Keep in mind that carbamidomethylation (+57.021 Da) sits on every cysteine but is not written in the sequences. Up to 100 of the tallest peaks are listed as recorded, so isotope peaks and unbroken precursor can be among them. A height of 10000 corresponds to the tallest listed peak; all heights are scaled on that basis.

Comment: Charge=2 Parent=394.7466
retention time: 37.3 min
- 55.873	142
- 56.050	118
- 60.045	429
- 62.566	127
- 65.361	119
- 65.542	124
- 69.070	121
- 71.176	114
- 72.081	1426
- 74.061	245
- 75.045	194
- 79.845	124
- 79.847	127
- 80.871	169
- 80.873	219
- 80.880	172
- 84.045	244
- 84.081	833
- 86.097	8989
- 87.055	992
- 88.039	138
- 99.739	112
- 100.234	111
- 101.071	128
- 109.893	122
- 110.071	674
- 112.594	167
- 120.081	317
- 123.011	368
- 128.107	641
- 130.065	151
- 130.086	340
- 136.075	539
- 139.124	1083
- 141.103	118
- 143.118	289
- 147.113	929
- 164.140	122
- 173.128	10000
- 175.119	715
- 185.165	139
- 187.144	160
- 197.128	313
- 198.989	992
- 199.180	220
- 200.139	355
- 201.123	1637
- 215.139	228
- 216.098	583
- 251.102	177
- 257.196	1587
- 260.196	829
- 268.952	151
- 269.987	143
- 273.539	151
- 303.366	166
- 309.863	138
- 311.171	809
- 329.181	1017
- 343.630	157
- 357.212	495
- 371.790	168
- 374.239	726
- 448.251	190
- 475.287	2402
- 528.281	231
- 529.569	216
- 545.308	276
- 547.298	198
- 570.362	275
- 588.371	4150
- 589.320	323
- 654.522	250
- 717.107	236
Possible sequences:
- SIITNLK	0.95
Monoisotopic mass: 787.4804 Da
Matched intensity: 70%
Bond coverage: 5 of 6
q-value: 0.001
Observed mass: 787.479 Da
What each peak is: a1 60.045, immonium T 74.061, immonium K-17 84.081, immonium L/I 86.097, immonium N 87.055, y1-17 130.086, y1 147.113, a2 173.128, int IT-28 187.144, int IT-18 197.128, b2 201.123, int IT 215.139, int TN 216.098, y2 260.196, int ITN-18 311.171, int ITN 329.181, y3-17 357.212, y3 374.239, y4 475.287, y5-18 570.362, y5 588.371

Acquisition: Sample: Schistosoma mansoni. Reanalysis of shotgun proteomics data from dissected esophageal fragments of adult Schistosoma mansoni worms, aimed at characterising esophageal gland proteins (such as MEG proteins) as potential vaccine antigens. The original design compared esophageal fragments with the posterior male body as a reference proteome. Recorded for this sample: material: esophageal fragment of adult worm; time: adult, 45 days after mouse infection. Digest: trypsin. Instrument = Q Exactive HF.